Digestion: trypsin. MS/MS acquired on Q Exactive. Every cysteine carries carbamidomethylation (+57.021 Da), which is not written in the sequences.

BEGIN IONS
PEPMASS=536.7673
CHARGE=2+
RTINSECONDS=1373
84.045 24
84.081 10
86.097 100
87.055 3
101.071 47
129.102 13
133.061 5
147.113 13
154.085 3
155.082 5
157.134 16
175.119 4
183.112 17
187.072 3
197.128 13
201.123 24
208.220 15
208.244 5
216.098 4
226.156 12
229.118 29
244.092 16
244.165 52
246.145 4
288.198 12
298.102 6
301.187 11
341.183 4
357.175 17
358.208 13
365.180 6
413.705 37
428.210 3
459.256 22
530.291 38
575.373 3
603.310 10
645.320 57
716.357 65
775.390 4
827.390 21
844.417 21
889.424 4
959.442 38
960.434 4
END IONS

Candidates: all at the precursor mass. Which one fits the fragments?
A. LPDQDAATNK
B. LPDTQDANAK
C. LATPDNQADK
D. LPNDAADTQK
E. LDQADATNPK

(E)

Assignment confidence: 99%
Interpreted peaks: 84.05 (Q-NH3 immonium) | 84.08 (K-NH3 immonium) | 86.10 (L/I immonium) | 87.06 (N immonium) | 101.07 (Q immonium) | 129.10 (y1-H2O) | 147.11 (y1) | 187.07 (int AD) | 201.12 (a2) | 216.10 (int TN) | 226.16 (y2-H2O) | 229.12 (b2) | 244.09 (int DQ) | 244.17 (y2) | 341.18 (y3-NH3) | 357.18 (b3) | 358.21 (y3) | 413.71 (y8-H2O++) | 428.21 (b4) | 459.26 (y4) | 530.29 (y5) | 645.32 (y6) | 716.36 (y7) | 827.39 (y8-NH3) | 844.42 (y8) | 959.44 (y9)